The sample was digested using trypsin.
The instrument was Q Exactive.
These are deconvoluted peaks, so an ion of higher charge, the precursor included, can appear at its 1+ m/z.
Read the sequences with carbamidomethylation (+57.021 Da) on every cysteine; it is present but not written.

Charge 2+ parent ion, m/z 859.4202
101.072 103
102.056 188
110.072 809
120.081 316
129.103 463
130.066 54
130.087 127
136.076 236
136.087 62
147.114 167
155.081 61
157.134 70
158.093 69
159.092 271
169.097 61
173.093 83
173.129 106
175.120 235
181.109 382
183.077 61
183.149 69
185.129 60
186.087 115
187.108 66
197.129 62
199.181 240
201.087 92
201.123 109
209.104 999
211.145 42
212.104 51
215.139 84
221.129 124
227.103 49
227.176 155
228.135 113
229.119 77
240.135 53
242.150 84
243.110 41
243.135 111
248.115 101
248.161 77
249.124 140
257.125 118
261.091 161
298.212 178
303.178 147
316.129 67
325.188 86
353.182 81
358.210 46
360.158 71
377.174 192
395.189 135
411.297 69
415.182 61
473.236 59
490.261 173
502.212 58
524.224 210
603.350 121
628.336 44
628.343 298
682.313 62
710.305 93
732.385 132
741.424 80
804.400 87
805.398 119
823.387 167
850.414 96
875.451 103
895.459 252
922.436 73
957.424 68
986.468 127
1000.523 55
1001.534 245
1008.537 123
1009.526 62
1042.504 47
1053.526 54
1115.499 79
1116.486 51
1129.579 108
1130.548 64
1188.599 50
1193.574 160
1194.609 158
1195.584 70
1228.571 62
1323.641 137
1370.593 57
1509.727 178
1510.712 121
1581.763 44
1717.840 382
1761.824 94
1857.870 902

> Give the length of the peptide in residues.
13 residues.

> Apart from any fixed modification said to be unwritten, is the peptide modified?
No, none.

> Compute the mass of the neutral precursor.
Neutral mass = 2 × (m/z − 1.00728) = 1716.826 Da.

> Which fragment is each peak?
[(147.11, "y1"), (248.16, "y2"), (490.26, "y4"), (603.35, "y5"), (732.39, "y6"), (895.46, "y7"), (1008.54, "y8"), (1194.61, "y9"), (1323.64, "y10"), (1509.73, "y11"), (209.10, "b2"), (395.19, "b3"), (524.22, "b4"), (710.31, "b5"), (823.39, "b6"), (986.47, "b7"), (1115.50, "b8"), (1228.57, "b9"), (129.10, "y1-H2O"), (130.09, "y1-NH3"), (358.21, "y3-H2O"), (473.24, "y4-NH3"), (377.17, "b3-H2O"), (181.11, "a2"), (682.31, "a5"), (850.41, "parent-H2O++"), (1717.84, "parent"), (502.21, "internal-WEW"), (101.07, "Imm-Q"), (102.06, "Imm-E"), (110.07, "Imm-H"), (136.08, "Imm-Y"), (159.09, "Imm-W")]

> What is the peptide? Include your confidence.
1. HAWEWLYELNQTK	0.99

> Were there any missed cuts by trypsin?
None were missed.

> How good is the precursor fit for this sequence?
The theoretical m/z is 859.4203, which gives an error of -0.1 ppm.